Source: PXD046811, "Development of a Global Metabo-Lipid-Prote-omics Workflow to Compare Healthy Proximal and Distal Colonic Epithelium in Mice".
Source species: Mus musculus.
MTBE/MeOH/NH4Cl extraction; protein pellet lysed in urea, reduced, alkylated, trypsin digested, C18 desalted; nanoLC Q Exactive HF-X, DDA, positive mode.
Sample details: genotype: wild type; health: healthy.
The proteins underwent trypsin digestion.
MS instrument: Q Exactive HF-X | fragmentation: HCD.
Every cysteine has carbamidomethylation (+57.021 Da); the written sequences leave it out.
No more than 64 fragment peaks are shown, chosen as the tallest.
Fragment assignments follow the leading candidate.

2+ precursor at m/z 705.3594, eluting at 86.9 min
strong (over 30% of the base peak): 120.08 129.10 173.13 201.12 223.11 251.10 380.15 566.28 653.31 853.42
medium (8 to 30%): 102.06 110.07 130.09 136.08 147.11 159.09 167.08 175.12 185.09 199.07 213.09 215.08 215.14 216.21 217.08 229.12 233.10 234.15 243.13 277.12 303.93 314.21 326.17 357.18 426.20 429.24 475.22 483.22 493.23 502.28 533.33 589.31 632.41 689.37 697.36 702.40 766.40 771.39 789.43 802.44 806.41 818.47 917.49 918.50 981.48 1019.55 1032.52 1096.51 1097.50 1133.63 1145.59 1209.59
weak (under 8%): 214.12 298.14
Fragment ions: y1 = 175.12, y4 = 566.28, y5 = 653.31, y6 = 766.40, y7 = 853.42, y8 = 981.48, y9 = 1096.51, y10 = 1209.59, b2 = 201.12, b3 = 314.21, b4 = 429.24, y4-CH4SO = 502.28, y5-CH4SO = 589.31, y6-CH4SO = 702.40, y7-CH4SO = 789.43, y8-CH4SO = 917.49, y10-CH4SO = 1145.59, a2 = 173.13, internal-LDQ = 357.18, immonium F = 120.08
Putative IDs:
  SILDQSISPFM(+15.99)R: 99%
Chemical formula: C61H100N16O20S
Theoretical neutral mass: 1408.7021 Da
Error: +1.6 ppm
Share of listed intensity explained: 41%
Bonds covered: 8 of 11
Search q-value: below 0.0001
Protein match: Sulfotransferase 1C2 (Sult1c2, Q9D939)
Protein positions: 247-258
Species: Mus musculus
Order not shown by the fragments: S1-I2, P9-M11